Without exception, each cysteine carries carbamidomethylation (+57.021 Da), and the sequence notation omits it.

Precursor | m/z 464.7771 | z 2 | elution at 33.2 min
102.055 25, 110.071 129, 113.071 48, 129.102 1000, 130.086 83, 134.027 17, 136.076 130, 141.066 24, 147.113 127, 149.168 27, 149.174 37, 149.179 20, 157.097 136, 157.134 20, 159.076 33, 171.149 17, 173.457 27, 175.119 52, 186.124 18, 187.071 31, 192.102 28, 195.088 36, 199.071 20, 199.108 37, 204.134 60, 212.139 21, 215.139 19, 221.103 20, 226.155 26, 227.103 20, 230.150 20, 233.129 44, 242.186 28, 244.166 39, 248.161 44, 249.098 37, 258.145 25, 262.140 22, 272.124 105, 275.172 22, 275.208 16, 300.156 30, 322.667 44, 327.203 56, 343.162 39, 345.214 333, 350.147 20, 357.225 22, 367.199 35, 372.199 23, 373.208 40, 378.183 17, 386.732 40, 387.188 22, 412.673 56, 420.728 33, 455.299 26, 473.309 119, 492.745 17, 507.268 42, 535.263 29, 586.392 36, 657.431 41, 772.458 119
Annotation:
y1 +K 147.113
y2 +T 248.161
y3 +P 345.214
y4 +K 473.309
y5 +I 586.392
y6 +A 657.431
y7 +D 772.458
y7++ 386.732
b2 +GV 157.097
b3 +D 272.124
b4 +A 343.162
y1-NH3 130.086
y2-H2O 230.150
y3-H2O 327.203
y4-H2O 455.299
a2 129.102
internal DA-CO 159.076
internal DA 187.071
internal PT 199.108
internal KP 226.155
internal IK 242.186
internal DAI 300.156
Rank 1: GVDAIKPTK
Reliability: 0.99
Lower-ranked matches: n/a
Theoretical neutral mass: 927.5389 Da | Share of listed intensity explained: 64% | Protein match: Citrate lyase alpha chain (citF, D5RB15) | Taxon: Fusobacterium nucleatum | Precursor neutral mass: 927.540 Da | Order taken from the database: G1-V2

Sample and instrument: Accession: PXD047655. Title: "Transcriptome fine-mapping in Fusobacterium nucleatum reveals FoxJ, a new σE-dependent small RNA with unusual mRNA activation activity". The sample analysed here came from Fusobacterium nucleatum subsp. nucleatum ATCC 23726. Conditions of this sample: strain: ATCC 23726; material: cells; genome: NZ_CP028109.1. The enzyme used for digestion was trypsin. Instrument used: Orbitrap Fusion. Fragmentation used: HCD.